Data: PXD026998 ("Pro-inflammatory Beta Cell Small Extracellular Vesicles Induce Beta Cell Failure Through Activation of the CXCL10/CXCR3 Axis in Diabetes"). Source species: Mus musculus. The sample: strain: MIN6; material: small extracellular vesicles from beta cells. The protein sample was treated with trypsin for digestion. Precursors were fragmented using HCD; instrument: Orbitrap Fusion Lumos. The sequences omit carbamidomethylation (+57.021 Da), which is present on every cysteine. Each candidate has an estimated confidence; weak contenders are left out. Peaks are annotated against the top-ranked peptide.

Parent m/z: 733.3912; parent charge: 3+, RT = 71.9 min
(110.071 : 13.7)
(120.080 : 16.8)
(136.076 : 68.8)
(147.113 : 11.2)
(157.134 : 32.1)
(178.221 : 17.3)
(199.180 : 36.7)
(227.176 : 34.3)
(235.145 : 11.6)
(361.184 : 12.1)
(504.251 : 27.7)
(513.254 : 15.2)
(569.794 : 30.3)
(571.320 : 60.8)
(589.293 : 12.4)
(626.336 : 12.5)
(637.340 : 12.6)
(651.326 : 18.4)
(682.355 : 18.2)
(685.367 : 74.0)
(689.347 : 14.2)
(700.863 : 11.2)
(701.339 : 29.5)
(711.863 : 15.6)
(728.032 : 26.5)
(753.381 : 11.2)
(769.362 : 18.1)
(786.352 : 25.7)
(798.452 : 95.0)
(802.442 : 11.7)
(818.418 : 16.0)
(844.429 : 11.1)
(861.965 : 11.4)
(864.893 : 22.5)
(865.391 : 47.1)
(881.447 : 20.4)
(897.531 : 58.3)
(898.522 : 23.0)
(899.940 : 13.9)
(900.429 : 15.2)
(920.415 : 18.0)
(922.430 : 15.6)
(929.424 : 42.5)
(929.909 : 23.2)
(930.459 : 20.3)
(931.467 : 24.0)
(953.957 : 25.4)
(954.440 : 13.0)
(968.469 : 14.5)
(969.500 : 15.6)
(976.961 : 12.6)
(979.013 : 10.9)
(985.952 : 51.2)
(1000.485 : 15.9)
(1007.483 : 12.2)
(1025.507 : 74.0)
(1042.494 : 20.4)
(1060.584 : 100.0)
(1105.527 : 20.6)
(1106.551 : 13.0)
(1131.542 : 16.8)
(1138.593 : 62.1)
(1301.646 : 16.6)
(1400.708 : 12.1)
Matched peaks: 571.320: y5, 685.367: y6, 798.452: y7, 897.531: y8, 1060.584: y9, 682.355: b6, 753.381: b7, 881.447: b8, 968.469: b9, 1025.507: b10, 513.254: b10(2+), 1138.593: b11, 569.794: b11(2+), 1301.646: b12, 651.326: b12(2+), 1400.708: b13, 700.863: b13(2+), 1007.483: b10-18, 504.251: b10-18(2+), 136.076: immonium Y
Peptide call: ERPALDAQSGIYVINPELGR
Confidence in the match: 0.99
Modifications: none
Molecular formula: C96H156N28O31
Monoisotopic mass: 2197.1491 Da
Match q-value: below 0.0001
Source protein: Microfibril-associated glycoprotein 3 (Mfap3, Q922T2)
Position in protein: 266-285
Organism: Mus musculus